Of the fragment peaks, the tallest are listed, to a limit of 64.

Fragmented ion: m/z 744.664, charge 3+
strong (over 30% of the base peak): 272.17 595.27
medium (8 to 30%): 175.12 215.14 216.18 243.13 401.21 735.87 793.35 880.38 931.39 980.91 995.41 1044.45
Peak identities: 175.12 -> y1 +R | 272.17 -> y2 +P | 401.21 -> y3 +E | 793.35 -> y7 | 880.38 -> y8 +S | 995.41 -> y17++ | 243.13 -> b2 +LE | 595.27 -> b10++ | 980.91 -> b17++ | 215.14 -> a2
Peptide call: LEESGHRNHEYSGYGDEPR
Match probability: 90%
Intensity explained: 84%; Observed mass: 2230.970 Da; Order taken from the database: L1-E2, E3-E10, G13-D16

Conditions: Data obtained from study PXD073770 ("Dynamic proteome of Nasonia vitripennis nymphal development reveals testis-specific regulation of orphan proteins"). The sample material stems from Nasonia vitripennis. Proteolysis was carried out with trypsin. The measurements were made on Q Exactive HF.